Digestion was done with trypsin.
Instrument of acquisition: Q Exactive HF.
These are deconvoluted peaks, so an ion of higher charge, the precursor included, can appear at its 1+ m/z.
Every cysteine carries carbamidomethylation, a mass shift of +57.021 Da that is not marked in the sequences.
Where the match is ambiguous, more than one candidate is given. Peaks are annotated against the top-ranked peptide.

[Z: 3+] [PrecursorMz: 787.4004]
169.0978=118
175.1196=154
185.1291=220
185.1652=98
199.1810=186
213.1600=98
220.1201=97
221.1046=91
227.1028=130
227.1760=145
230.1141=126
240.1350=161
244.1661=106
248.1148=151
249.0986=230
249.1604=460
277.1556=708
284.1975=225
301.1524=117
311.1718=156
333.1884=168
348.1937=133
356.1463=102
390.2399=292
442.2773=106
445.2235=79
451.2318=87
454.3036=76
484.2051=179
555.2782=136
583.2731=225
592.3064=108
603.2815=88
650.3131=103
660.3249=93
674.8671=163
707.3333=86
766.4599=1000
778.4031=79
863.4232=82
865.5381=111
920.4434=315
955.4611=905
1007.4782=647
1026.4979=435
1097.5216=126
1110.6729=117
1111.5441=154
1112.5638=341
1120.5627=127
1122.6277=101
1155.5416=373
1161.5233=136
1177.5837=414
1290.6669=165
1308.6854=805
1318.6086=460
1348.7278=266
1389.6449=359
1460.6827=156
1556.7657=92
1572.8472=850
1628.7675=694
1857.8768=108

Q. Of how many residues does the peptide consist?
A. It has 23 residues.

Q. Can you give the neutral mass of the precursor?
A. That works out to 2359.179 Da: (m/z − 1.00728) × 3.

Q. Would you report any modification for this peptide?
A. Negative.

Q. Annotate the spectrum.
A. 175.1196 = y(1), 333.1884 = y(3), 650.3131 = y(6), 955.4611 = y(9), 1026.4979 = y(10), 1155.5416 = y(11), 1318.6086 = y(12), 1389.6449 = y(13), 1460.6827 = y(14), 1628.7675 = y(16), 1857.8768 = y(19), 277.1556 = b(2), 390.2399 = b(3), 920.4434 = y(19)-H2O^2, 249.1604 = a(2), 230.1141 = AGT internal, 240.1350 = PAA internal, 311.1718 = PAAA internal, 603.2815 = PAAAYE internal

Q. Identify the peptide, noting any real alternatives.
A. YLLLAGTPAAAYEAPAHTTDSAR
Estimated confidence: 99%

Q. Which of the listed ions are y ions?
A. y1, y3, y6, y9, y10, y11, y12, y13, y14, y16 and y19.